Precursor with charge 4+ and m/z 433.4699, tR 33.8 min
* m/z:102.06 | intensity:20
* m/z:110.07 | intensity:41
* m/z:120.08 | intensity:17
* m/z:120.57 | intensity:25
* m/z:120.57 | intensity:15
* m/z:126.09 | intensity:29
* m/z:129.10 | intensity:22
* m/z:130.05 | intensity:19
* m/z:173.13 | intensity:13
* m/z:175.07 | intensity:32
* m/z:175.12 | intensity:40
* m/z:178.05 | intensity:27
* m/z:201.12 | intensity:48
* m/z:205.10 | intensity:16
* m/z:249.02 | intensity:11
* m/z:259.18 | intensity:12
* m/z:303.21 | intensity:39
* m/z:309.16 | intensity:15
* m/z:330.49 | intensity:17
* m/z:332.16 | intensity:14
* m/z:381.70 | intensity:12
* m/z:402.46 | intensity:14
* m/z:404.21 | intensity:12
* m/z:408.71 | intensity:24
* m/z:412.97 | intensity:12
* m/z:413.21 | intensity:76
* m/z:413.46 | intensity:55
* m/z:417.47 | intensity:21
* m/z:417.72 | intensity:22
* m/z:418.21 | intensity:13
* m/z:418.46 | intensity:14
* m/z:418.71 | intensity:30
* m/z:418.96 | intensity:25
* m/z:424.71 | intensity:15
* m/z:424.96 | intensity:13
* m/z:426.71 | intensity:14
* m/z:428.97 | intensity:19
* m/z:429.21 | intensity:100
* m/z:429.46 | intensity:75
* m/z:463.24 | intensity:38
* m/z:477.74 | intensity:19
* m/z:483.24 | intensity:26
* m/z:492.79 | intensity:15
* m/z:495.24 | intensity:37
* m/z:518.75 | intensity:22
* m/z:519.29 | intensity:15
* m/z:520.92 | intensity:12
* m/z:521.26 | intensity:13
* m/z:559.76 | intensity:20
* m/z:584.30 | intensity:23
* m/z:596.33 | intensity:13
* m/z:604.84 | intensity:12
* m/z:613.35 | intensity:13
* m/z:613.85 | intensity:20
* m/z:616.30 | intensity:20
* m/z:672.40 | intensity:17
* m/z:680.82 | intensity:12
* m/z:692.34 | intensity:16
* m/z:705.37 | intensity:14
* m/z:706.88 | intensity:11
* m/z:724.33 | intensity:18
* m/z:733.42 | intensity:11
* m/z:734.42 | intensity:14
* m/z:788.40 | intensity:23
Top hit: (+42.01)-KLSELEHM(+15.99)C(+57.02)LEKR, 40%; alternatively K(+42.01)LSELEHM(+15.99)C(+57.02)LEKR, 15%; alternatively something else, 45%
These differ only in where the modification sits.
Neutral mass: 1729.850 Da
Labelled peaks, assuming the first:
* m/z:102.06 | intensity:20 | annotation:Imm-E
* m/z:110.07 | intensity:41 | annotation:Imm-H
* m/z:120.08 | intensity:17 | annotation:?
* m/z:120.57 | intensity:25 | annotation:?
* m/z:120.57 | intensity:15 | annotation:?
* m/z:126.09 | intensity:29 | annotation:?
* m/z:129.10 | intensity:22 | annotation:?
* m/z:130.05 | intensity:19 | annotation:?
* m/z:173.13 | intensity:13 | annotation:?
* m/z:175.07 | intensity:32 | annotation:?
* m/z:175.12 | intensity:40 | annotation:y1
* m/z:178.05 | intensity:27 | annotation:?
* m/z:201.12 | intensity:48 | annotation:?
* m/z:205.10 | intensity:16 | annotation:?
* m/z:249.02 | intensity:11 | annotation:?
* m/z:259.18 | intensity:12 | annotation:?
* m/z:303.21 | intensity:39 | annotation:y2
* m/z:309.16 | intensity:15 | annotation:?
* m/z:330.49 | intensity:17 | annotation:y7+++
* m/z:332.16 | intensity:14 | annotation:?
* m/z:381.70 | intensity:12 | annotation:?
* m/z:402.46 | intensity:14 | annotation:?
* m/z:404.21 | intensity:12 | annotation:?
* m/z:408.71 | intensity:24 | annotation:?
* m/z:412.97 | intensity:12 | annotation:?
* m/z:413.21 | intensity:76 | annotation:?
* m/z:413.46 | intensity:55 | annotation:?
* m/z:417.47 | intensity:21 | annotation:precursor-CH4SO++++
* m/z:417.72 | intensity:22 | annotation:precursor-CH4SO++++ 13C
* m/z:418.21 | intensity:13 | annotation:?
* m/z:418.46 | intensity:14 | annotation:?
* m/z:418.71 | intensity:30 | annotation:?
* m/z:418.96 | intensity:25 | annotation:?
* m/z:424.71 | intensity:15 | annotation:?
* m/z:424.96 | intensity:13 | annotation:?
* m/z:426.71 | intensity:14 | annotation:y6++
* m/z:428.97 | intensity:19 | annotation:precursor-H2O++++
* m/z:429.21 | intensity:100 | annotation:precursor-NH3++++
* m/z:429.46 | intensity:75 | annotation:precursor-NH3++++ 13C
* m/z:463.24 | intensity:38 | annotation:y7-CH4SO++
* m/z:477.74 | intensity:19 | annotation:?
* m/z:483.24 | intensity:26 | annotation:b4-NH3
* m/z:492.79 | intensity:15 | annotation:?
* m/z:495.24 | intensity:37 | annotation:y7++
* m/z:518.75 | intensity:22 | annotation:?
* m/z:519.29 | intensity:15 | annotation:?
* m/z:520.92 | intensity:12 | annotation:y12+++
* m/z:521.26 | intensity:13 | annotation:y12+++ 13C
* m/z:559.76 | intensity:20 | annotation:y8++
* m/z:584.30 | intensity:23 | annotation:y9-CH4SO++
* m/z:596.33 | intensity:13 | annotation:b5-NH3
* m/z:604.84 | intensity:12 | annotation:?
* m/z:613.35 | intensity:13 | annotation:b5
* m/z:613.85 | intensity:20 | annotation:?
* m/z:616.30 | intensity:20 | annotation:y9++
* m/z:672.40 | intensity:17 | annotation:?
* m/z:680.82 | intensity:12 | annotation:y10++
* m/z:692.34 | intensity:16 | annotation:y11-CH4SO++
* m/z:705.37 | intensity:14 | annotation:y5
* m/z:706.88 | intensity:11 | annotation:?
* m/z:724.33 | intensity:18 | annotation:y11++
* m/z:733.42 | intensity:11 | annotation:?
* m/z:734.42 | intensity:14 | annotation:?
* m/z:788.40 | intensity:23 | annotation:y6-CH4SO

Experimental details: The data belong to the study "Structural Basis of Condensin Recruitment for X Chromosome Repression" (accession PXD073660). Sampled organism(s): Caenorhabditis elegans. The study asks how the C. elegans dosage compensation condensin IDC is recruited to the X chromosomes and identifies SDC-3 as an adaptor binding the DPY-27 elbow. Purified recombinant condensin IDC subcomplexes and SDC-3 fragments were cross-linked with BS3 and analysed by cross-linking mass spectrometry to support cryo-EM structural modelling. The sample: treatment: BS3 cross-linking; dose: 0.5 mM BS3; extract: in-gel trypsin digest of cross-linked bands. Enzymatic digestion was performed using trypsin. Instrument = Orbitrap Ascend.